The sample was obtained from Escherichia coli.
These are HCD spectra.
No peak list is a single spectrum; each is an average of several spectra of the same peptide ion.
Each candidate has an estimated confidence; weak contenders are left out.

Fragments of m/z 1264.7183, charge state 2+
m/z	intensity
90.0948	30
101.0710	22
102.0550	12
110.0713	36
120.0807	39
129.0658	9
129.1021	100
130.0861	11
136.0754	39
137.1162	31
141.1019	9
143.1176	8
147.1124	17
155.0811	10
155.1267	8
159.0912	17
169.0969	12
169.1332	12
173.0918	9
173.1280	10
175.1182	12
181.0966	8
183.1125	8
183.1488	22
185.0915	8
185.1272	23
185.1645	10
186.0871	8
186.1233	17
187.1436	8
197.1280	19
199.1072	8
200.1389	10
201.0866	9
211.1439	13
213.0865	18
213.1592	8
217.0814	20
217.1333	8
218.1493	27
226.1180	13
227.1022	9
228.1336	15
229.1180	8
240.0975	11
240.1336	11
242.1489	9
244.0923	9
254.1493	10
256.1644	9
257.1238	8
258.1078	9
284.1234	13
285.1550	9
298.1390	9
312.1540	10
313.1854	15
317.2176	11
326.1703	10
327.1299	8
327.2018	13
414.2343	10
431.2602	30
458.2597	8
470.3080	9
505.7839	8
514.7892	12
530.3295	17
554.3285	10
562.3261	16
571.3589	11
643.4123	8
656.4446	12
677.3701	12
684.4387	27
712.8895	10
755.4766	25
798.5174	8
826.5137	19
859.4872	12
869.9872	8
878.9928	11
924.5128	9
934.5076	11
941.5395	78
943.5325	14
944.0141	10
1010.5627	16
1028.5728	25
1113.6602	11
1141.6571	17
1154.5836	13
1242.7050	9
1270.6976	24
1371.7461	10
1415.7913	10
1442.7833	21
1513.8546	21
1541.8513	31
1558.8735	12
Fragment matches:
  102.06 imm(E)
  129.10 y1-H2O
  130.09 y1-NH3
  147.11 y1
  200.14 y2-H2O
  218.15 y2
  256.16 int IAA
  258.11 int AAD
  285.16 int NVA
  313.19 int VNV
  317.22 y3
  327.20 int LVN
  414.23 y4-NH3
  431.26 y4
  458.26 int KSEL
  470.31 b4
  530.33 y5
  554.33 b5-NH3
  571.36 b5
  643.41 y6
  656.44 a6
  677.37 b13-H2O(2+)
  684.44 b6
  712.89 b14-H2O(2+)
  755.48 b7
  798.52 a8
  826.51 b8
  859.49 y8
  869.99 b17-H2O(2+)
  878.99 b17(2+)
  924.51 b9-NH3
  934.51 b18-H2O(2+)
  941.54 b9
  1010.56 b10-H2O
  1028.57 b10
  1113.66 a11
  1141.66 b11
  1242.71 a12
  1270.70 b12
  1371.75 b13
  1442.78 b14
  1513.85 a15
  1541.85 b15
Interpretation: RVTITIAADSIETAVKSELVNVAK, very high
Calculated monoisotopic mass: 2527.4221 Da; Share of listed intensity explained: 50%; Bonds covered: 20 of 23; Protein match: Trigger factor (tig, P0A850); Location: 14-37